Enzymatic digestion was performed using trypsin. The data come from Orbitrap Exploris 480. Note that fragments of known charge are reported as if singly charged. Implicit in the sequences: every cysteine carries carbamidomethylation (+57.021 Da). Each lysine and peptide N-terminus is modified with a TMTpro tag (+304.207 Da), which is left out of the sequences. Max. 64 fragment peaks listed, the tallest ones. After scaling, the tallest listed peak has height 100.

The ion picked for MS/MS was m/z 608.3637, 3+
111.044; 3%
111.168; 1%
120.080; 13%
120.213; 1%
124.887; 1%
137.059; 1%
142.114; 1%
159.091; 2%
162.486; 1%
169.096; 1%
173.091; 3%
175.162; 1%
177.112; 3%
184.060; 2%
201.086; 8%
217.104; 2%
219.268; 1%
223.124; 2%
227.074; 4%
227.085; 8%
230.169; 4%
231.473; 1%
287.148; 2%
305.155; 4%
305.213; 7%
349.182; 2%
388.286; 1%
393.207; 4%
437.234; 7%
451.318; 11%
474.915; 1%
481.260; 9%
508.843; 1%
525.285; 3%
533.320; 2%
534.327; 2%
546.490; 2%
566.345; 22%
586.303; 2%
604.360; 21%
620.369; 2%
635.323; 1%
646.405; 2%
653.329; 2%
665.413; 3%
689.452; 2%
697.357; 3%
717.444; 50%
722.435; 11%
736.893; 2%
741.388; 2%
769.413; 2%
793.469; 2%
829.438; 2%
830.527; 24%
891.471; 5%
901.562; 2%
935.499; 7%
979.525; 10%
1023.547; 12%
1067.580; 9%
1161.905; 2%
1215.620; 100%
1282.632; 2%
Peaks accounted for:
- whole tag, 305.21
- y1+, 451.32
- b2+, 533.32
- y2+, 566.35
- b3+, 604.36
- y3+, 665.41
- a4+, 689.45
- b4+, 717.44
- y4+, 722.44
- y5+, 793.47
- b5+, 830.53
- b6+, 901.56
Candidates, best first: {"IDALLAEAGVDK": 0.99}
Molecular formula: C69[13C]14H141N15[15N]4O25
Theoretical neutral mass: 1822.0697 Da
Precursor error: -0.2 ppm
Cleavages seen: 10 of 11
Residues the ladder does not order: I1-D2